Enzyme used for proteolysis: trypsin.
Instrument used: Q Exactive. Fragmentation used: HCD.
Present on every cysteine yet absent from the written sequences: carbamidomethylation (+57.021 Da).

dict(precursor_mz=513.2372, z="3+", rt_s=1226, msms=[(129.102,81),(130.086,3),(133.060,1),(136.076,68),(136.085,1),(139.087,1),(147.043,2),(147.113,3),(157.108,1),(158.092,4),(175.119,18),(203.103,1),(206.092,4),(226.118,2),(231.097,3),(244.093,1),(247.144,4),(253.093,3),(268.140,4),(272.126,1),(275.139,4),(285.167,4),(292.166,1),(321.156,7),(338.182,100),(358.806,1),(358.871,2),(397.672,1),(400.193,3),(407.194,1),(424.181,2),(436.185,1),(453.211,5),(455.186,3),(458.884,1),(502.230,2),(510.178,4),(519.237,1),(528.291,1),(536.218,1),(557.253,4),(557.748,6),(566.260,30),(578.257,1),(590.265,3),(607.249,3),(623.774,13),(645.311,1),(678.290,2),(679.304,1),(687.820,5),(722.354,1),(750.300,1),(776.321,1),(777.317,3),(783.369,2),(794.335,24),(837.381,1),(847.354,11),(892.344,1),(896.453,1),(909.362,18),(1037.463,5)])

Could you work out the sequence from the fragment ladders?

Precursor: m/z 513.2372; charge: 3+; neutral mass: 1536.690 Da.

Reading the y ions from the C-terminus, with water plus a proton (19.018) as the start:
y1 175.119: +156.101 = R
y2 338.182: +163.063 = Y
y3 453.211: +115.029 = D
y4 590.265: +137.054 = H
y5 750.300: +160.035 = C(+57.02)
y6 847.354: +97.054 = P
Gap from the last y ion to MH+: 690.34 = unidentified residues

b series | from N-terminus | start H+ (1.007):
b2 292.166: +291.159 = tentatively K + Y, order unknown
b3 407.194: +115.028 = D

Across the two ladders, b 407.194 to the complement of y 847.354: 284.16 = tentatively Q + R, order unknown

These steps get as far as [291.159 Da]D[284.16 Da]PCHDYR, leaving the gaps open.

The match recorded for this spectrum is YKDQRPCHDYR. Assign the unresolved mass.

The gap of 291.159 is YK, calculated 291.158.
The gap of 284.16 is QR, calculated 284.160.
Whole peptide: calculated 1536.689 Da, measured 1536.690.

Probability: 99%
Marked peaks:
338.18 → y2
136.08 → imm. Y
566.26 → y8^2
175.12 → y1
623.77 → y9^2
847.35 → y6
321.16 → y2-NH3
557.75 → y8-NH3^2
453.21 → y3
687.82 → y10^2
557.25 → y8-H2O^2
510.18 → int. PCHD
158.09 → y1-NH3
275.14 → b2-NH3
285.17 → int. QR
400.19 → int. DQR
253.09 → int. HD
590.27 → y4
424.18 → y6^2
502.23 → y7^2
292.17 → b2
436.19 → y3-NH3
679.30 → y10-NH3^2
458.88 → y10^3
407.19 → b3
750.30 → y5
528.29 → int. KDQR
244.09 → int. DQ
157.11 → y1-H2O